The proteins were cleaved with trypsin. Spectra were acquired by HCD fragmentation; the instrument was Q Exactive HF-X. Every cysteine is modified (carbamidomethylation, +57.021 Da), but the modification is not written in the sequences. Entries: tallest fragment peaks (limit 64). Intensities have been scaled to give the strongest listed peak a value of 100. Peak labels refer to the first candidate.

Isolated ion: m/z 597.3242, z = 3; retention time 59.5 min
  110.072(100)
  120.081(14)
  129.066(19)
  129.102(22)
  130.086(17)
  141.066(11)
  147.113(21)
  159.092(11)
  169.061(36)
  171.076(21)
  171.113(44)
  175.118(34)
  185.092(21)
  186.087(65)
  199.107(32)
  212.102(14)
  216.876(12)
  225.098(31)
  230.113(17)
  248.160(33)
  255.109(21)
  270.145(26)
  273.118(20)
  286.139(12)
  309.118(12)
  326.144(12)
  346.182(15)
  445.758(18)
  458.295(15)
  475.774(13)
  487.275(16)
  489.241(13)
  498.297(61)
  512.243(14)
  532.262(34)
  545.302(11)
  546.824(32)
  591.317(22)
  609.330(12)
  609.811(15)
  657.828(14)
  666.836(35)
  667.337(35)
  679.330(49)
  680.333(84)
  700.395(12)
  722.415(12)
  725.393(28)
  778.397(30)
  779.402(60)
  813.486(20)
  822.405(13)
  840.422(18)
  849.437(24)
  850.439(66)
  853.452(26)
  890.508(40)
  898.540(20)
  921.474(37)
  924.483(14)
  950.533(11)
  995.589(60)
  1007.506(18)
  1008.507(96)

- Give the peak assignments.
  110.072 imm(H); 129.102 y1-H2O; 130.086 y1-NH3; 147.113 y1; 225.098 b2; 248.160 y2; 458.295 y4; 475.774 y8^2+; 489.241 b9^2+; 512.243 b5; 591.317 parent-H2O^3+; 609.811 b11^2+; 657.828 b12-H2O^2+; 666.836 b12^2+; 667.337 b12^2+ isotope; 700.395 y6; 813.486 y7; 822.405 b8-H2O; 840.422 b8; 950.533 y8

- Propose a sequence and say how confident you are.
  {"HSSSLLSQHLQNPLTK": "99%"}
Another precursor seems to contribute: GQSAAVFWNGR/2 at m/z 596.80, with 175.118 y1; 186.087 b2; 273.118 b3; 346.182 y3; 532.262 y4; 679.330 y5; 778.397 y6; 849.437 y7; 1007.506 y9